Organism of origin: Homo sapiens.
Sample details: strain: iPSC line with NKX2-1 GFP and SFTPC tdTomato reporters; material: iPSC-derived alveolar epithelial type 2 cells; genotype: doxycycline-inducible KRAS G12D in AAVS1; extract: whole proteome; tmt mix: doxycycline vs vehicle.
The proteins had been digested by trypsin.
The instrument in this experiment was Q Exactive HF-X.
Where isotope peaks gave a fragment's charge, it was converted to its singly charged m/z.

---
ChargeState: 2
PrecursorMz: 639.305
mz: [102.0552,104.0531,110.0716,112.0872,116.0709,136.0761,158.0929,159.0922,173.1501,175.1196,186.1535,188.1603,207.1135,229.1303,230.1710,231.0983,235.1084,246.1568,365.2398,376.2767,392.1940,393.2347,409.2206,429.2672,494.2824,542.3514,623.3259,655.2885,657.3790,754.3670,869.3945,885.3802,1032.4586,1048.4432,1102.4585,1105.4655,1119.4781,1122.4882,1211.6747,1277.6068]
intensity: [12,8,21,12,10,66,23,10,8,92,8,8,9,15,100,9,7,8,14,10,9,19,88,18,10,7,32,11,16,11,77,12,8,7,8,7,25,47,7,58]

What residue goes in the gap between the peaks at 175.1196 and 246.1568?
The match is alanine (A): gap 71.0372, residue mass 71.0371.

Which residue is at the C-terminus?
Arginine, R.

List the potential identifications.
[+229.1629]-YTEMDYAR (near certain)

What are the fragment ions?
m/z 102.06: imm(E)
m/z 104.05: imm(M)
m/z 112.09: imm(R-NH3)
m/z 136.08: imm(Y)
m/z 158.09: y1-NH3
m/z 175.12: y1
m/z 207.11: internal YA-CO
m/z 229.13: y2-NH3
m/z 230.17: whole tag
m/z 231.10: internal TE
m/z 235.11: internal YA
m/z 246.16: y2
m/z 365.24: a1
m/z 392.19: y3-NH3
m/z 393.23: b1
m/z 409.22: y3
m/z 494.28: b2
m/z 623.33: b3
m/z 655.29: y5
m/z 754.37: b4
m/z 869.39: b5
m/z 885.38: y7
m/z 1032.46: b6
m/z 1277.61: precursor

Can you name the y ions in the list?
y1, y2, y3, y5 and y7.

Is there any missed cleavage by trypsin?
Missed sites: 0.

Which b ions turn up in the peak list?
b1, b2, b3, b4, b5 and b6.